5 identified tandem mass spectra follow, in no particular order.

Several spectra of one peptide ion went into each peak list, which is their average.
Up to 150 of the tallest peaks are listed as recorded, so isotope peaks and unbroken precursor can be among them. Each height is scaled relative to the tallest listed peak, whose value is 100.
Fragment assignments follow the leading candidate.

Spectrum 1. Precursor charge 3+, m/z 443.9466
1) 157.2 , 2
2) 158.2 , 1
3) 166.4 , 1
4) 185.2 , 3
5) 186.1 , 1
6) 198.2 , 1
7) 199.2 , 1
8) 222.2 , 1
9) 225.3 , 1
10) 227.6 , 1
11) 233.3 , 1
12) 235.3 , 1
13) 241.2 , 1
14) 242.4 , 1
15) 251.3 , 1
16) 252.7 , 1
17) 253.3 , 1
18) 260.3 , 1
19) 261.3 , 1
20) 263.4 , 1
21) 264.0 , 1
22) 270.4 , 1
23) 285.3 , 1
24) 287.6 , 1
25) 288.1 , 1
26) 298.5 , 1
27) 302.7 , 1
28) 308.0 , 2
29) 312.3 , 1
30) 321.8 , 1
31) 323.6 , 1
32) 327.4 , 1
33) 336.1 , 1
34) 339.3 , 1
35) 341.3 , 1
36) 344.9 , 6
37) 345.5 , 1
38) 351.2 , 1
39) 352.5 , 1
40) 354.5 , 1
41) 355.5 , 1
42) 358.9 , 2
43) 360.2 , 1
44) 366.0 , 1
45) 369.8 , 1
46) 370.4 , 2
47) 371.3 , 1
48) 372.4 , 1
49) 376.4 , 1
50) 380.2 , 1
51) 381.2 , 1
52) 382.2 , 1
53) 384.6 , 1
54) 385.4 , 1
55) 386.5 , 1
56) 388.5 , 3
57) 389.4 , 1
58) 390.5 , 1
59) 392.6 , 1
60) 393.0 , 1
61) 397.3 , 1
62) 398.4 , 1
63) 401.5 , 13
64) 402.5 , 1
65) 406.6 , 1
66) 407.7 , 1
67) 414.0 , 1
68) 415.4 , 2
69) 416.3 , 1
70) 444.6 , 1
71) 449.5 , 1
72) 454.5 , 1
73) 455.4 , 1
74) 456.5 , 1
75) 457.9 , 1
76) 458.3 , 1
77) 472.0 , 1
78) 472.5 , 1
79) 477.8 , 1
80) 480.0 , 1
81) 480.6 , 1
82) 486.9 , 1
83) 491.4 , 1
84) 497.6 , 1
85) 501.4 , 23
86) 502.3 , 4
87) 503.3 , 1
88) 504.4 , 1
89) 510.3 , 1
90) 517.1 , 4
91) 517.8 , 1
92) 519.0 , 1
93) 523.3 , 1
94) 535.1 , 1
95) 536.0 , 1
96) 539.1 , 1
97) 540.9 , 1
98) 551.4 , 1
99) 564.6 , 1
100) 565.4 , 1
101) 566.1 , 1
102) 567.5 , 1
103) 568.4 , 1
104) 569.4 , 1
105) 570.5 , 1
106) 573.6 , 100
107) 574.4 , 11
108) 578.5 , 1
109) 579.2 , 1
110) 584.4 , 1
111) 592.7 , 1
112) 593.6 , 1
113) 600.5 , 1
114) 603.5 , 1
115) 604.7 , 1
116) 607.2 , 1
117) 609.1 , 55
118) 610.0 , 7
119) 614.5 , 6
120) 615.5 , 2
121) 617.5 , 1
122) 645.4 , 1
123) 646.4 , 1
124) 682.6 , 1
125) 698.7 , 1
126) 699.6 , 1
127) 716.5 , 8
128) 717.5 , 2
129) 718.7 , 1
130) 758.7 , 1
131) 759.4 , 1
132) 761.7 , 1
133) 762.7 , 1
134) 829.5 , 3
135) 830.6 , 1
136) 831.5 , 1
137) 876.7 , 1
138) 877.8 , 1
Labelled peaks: 157.2 a2, 185.2 b2, 344.9 y8^3, 358.9 b6^2, 370.4 y3-H2O, 388.5 y3, 389.4 y3 isotope, 415.4 b7^2, 501.4 y4, 502.3 y4 isotope, 517.1 y8^2, 573.6 y9^2, 609.1 y10^2, 614.5 y5, 615.5 y5 isotope, 716.5 b6, 717.5 b6 isotope, 829.5 b7, 830.6 b7 isotope
Peptide: LALRDFLIQLK
Confidence: near certain, 99%
Close rivals: none close
Monoisotopic mass: 1328.8180 Da; Share of listed intensity explained: 74%; Backbone bonds with an ion: 6 of 10

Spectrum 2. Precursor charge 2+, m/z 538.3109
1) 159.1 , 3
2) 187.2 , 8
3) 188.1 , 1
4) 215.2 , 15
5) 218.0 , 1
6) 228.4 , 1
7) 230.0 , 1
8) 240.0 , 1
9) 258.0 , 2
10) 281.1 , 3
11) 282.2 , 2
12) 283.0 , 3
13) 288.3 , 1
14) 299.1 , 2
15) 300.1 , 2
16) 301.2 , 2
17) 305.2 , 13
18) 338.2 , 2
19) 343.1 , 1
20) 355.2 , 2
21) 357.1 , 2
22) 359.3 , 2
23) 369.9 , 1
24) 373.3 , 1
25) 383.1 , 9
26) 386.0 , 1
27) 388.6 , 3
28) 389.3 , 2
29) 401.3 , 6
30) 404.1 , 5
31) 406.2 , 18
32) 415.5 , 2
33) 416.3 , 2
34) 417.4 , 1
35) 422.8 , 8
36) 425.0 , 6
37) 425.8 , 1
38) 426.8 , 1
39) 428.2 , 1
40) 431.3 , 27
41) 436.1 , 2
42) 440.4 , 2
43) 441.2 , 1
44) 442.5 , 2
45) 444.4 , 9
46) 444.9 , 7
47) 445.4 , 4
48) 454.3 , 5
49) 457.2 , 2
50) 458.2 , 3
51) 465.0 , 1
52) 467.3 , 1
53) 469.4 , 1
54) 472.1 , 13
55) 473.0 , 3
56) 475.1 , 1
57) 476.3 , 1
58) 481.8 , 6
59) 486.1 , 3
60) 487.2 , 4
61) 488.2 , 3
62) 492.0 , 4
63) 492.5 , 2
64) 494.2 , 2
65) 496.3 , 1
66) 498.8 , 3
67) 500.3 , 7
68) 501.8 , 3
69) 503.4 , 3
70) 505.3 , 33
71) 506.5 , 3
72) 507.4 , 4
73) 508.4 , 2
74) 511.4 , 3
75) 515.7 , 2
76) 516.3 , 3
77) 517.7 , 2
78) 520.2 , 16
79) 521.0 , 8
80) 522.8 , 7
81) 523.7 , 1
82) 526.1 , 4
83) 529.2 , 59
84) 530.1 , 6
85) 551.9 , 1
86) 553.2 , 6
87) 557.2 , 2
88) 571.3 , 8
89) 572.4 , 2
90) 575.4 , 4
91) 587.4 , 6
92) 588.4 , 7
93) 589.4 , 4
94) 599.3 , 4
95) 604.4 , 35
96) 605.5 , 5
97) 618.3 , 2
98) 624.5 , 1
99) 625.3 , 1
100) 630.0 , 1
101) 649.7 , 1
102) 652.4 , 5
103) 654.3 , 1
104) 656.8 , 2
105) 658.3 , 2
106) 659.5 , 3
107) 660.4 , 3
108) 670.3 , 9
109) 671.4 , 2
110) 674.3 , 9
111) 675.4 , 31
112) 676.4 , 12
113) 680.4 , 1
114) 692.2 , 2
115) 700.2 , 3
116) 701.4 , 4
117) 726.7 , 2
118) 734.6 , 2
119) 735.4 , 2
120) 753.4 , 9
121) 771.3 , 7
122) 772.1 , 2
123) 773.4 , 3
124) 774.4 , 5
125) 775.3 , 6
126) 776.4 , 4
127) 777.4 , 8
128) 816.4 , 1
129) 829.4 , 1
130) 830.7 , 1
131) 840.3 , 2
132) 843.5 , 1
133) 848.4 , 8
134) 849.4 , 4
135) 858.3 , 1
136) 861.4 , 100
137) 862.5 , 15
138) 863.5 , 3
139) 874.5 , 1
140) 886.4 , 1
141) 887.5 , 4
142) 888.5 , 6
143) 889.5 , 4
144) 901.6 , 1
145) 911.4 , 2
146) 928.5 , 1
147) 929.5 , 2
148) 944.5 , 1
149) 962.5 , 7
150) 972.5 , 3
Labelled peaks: 159.1 imm. W, 187.2 a2, 215.2 b2, 305.2 y3, 383.1 b3-H2O, 401.3 b3, 406.2 y4, 431.3 y8^2, 454.3 b4-H2O, 472.1 b4, 473.0 b4 isotope, 505.3 y5, 529.2 precursor-H2O^2, 571.3 b5, 572.4 b5 isotope, 604.4 y6, 605.5 y6 isotope, 652.4 b6-H2O, 670.3 b6, 671.4 b6 isotope, 675.4 y7, 676.4 y7 isotope, 753.4 b7-H2O, 861.4 y8, 862.5 y8 isotope, 911.4 b9-H2O, 962.5 y9
Peptide: ITWAVVTSAK
Confidence: near certain, 99%
Close rivals: none close
Monoisotopic mass: 1074.6073 Da; Share of listed intensity explained: 55%; Backbone bonds with an ion: 7 of 9

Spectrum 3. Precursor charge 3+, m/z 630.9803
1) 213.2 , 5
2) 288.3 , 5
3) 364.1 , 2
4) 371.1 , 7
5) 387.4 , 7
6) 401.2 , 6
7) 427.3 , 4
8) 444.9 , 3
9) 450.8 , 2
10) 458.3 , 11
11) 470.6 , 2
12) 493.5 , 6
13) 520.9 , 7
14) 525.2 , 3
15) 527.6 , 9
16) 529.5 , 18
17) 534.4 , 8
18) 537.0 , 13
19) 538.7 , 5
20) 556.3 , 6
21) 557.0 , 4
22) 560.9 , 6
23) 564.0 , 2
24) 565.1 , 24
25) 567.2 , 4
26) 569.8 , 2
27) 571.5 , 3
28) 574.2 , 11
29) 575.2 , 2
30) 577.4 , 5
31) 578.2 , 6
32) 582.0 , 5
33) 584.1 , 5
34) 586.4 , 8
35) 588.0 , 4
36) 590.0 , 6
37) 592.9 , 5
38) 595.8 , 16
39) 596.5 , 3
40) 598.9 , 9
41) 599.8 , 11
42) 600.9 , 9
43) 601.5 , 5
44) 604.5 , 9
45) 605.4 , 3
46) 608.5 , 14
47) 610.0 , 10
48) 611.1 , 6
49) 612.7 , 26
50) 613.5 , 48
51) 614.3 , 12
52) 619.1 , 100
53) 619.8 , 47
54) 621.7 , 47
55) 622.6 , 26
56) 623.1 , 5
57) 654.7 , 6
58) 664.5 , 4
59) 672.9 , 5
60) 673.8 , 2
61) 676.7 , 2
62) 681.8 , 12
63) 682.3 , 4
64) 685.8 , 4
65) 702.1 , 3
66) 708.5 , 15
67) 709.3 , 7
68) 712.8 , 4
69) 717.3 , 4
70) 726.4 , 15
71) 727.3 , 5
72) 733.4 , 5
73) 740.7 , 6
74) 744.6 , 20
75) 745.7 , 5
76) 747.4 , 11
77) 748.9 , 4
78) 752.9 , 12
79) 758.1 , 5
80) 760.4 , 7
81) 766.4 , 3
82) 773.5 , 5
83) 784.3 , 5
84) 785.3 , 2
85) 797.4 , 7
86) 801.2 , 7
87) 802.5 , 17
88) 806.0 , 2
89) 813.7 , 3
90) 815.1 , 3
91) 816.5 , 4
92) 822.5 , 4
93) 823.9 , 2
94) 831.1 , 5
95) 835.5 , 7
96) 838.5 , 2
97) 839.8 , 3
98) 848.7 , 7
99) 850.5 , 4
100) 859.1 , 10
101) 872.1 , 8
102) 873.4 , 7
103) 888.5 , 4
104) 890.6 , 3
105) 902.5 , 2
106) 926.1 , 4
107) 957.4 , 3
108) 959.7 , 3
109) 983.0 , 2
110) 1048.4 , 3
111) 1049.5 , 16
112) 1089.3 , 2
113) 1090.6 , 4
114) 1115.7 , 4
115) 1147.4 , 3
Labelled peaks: 288.3 y2, 387.4 y3, 458.3 y4, 529.5 y5, 537.0 y11-H2O^2, 574.2 b12^2, 595.8 y12^2, 613.5 y6-NH3, 681.8 b14^2, 708.5 b15-H2O^2, 726.4 y7-H2O, 727.3 y7-H2O isotope, 744.6 y7, 745.7 y7 isotope, 752.9 b16^2, 802.5 b17^2, 859.1 y17^2 or b18^2, 888.5 b9
Peptide: SSANNNNVSSTANTAAVLR
Confidence: near certain, 99%
Close rivals: none close
Monoisotopic mass: 1889.9191 Da; Share of listed intensity explained: 25%; Backbone bonds with an ion: 7 of 18

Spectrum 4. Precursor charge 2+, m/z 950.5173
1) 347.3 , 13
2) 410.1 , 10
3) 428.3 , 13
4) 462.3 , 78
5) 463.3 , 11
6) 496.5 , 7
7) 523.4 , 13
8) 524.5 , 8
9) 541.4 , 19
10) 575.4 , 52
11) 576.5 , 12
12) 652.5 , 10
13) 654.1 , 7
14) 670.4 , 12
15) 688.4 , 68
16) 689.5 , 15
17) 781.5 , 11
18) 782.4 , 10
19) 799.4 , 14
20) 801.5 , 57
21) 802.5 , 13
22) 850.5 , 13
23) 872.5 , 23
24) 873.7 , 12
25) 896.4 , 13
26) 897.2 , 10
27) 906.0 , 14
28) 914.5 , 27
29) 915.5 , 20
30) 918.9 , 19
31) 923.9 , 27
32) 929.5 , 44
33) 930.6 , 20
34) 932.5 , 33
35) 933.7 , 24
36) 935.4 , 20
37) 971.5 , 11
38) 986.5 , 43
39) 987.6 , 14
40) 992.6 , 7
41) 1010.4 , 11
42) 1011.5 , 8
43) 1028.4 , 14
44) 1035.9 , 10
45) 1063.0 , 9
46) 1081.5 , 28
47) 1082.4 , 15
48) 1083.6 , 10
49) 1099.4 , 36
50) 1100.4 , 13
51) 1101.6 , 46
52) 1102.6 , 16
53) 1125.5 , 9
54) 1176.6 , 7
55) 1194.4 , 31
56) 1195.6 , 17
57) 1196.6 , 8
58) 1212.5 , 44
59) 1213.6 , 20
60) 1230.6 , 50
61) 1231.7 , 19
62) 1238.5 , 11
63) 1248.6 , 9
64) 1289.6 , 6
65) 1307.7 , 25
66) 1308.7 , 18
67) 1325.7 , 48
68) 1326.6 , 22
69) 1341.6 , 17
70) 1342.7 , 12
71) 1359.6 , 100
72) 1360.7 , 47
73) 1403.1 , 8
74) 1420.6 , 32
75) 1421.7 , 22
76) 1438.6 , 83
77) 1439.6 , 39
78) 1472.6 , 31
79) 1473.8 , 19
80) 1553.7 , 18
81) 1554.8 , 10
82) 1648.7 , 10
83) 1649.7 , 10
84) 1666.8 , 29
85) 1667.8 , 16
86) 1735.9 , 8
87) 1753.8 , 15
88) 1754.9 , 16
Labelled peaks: 347.3 y3, 410.1 b4-H2O, 428.3 b4, 462.3 y4, 463.3 y4 isotope, 523.4 b5-H2O, 541.4 b5, 575.4 y5, 576.5 y5 isotope, 670.4 b6, 688.4 y6, 689.5 y6 isotope, 781.5 b7-H2O, 799.4 b7, 801.5 y7, 802.5 y7 isotope, 850.5 y16^2, 872.5 y8, 896.4 b8-H2O, 914.5 b8, 915.5 b8 isotope, 929.5 y9, 930.6 y9 isotope, 971.5 b9, 986.5 y10, 987.6 y10 isotope, 1010.4 b10-H2O, 1028.4 b10, 1081.5 b11-H2O, 1099.4 b11, 1100.4 b11 isotope, 1101.6 y11, 1102.6 y11 isotope, 1212.5 b12, 1213.6 b12 isotope, 1230.6 y12, 1231.7 y12 isotope, 1307.7 b13-H2O, 1308.7 b13-H2O isotope, 1325.7 b13, 1326.6 b13 isotope, 1341.6 y13-H2O, 1342.7 y13-H2O isotope, 1359.6 y13, 1360.7 y13 isotope, 1438.6 b14, 1439.6 b14 isotope, 1472.6 y14, 1553.7 b15, 1554.8 b15 isotope, 1648.7 b16-H2O, 1649.7 b16-H2O isotope, 1666.8 b16, 1667.8 b16 isotope, 1735.9 b17-H2O, 1753.8 b17, 1754.9 b17 isotope
Peptide: SLNLIEEDGGALLIDLSK
Confidence: near certain, 99%
Close rivals: none close
Monoisotopic mass: 1899.0201 Da; Share of listed intensity explained: 77%; Backbone bonds with an ion: 15 of 17

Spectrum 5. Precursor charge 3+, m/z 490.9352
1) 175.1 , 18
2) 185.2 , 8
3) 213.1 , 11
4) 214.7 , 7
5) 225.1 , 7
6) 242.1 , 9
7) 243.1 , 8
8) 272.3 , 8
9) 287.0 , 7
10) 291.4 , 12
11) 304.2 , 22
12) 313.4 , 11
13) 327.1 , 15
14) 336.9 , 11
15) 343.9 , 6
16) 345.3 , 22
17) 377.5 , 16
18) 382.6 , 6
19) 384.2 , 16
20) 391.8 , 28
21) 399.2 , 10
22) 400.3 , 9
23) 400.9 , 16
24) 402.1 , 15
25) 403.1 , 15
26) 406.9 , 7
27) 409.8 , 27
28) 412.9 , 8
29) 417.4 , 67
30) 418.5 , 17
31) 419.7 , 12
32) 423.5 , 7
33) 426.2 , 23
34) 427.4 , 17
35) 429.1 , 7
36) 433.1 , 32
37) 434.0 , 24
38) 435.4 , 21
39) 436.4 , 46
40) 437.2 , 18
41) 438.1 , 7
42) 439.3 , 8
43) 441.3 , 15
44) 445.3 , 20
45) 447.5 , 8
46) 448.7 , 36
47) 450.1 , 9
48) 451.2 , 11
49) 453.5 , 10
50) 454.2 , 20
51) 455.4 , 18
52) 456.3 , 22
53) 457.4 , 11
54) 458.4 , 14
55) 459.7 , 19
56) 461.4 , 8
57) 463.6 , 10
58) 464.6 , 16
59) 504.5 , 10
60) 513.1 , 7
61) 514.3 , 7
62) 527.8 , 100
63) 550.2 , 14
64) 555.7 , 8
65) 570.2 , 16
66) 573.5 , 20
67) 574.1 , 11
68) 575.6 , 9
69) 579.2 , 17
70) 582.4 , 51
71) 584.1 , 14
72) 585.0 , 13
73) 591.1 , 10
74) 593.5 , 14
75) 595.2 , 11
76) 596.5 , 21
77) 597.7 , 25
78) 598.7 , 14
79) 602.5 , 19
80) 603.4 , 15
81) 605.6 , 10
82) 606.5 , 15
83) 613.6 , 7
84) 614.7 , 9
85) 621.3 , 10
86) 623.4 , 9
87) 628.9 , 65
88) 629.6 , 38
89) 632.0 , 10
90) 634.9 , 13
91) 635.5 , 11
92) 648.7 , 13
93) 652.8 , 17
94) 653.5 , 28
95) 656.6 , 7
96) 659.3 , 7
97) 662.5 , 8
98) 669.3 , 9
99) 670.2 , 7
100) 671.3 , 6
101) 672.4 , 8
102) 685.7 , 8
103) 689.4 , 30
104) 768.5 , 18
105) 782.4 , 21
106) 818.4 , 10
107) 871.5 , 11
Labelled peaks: 175.1 y1, 225.1 b2-NH3, 242.1 b2, 304.2 y2, 345.3 y6^2, 391.8 b7^2, 409.8 y7^2, 417.4 y3, 418.5 y3 isotope, 435.4 b8^2, 436.4 y8-H2O^2, 445.3 y8^2, 527.8 b10^2, 582.4 b5, 653.5 b6, 689.4 y6, 782.4 b7, 818.4 y7
Peptide: IQQVLAESNALER
Confidence: near certain, 99%
Close rivals: none close
Monoisotopic mass: 1469.7838 Da; Share of listed intensity explained: 31%; Backbone bonds with an ion: 8 of 12

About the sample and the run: Sample organism: Schizosaccharomyces pombe. Method used for fragmentation: CID. Fragment tolerance: 0.5 m/z.